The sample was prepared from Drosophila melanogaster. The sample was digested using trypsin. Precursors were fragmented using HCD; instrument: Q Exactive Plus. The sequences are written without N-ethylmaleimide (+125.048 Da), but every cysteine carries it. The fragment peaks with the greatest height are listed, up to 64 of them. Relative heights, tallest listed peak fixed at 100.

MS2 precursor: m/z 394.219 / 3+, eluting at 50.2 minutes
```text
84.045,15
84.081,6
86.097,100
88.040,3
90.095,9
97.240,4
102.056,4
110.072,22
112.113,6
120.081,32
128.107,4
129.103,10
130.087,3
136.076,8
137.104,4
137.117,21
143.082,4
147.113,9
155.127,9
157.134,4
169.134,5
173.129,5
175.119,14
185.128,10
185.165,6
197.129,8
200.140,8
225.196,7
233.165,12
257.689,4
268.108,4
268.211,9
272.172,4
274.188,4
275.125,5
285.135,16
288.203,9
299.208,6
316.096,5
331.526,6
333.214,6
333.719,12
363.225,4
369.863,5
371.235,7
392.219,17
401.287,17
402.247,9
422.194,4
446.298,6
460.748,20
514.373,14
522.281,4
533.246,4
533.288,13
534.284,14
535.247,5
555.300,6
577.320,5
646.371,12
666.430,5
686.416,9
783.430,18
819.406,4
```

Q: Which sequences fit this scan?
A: LFHHIMNIR
Match probability: 99%
Alternatives: none in contention

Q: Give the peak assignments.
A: {"y1": 175.12, "y2": 288.20, "y3": 402.25, "y4": 533.29, "y5": 646.37, "y6": 783.43, "y6^2": 392.22, "y7^2": 460.75, "y8^2": 534.28, "a2": 233.17, "internal HH": 275.13, "internal FH": 285.14, "internal FHH": 422.19, "imm L/I": 86.10, "imm H": 110.07, "imm F": 120.08}

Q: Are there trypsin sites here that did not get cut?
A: Missed cleavages: none.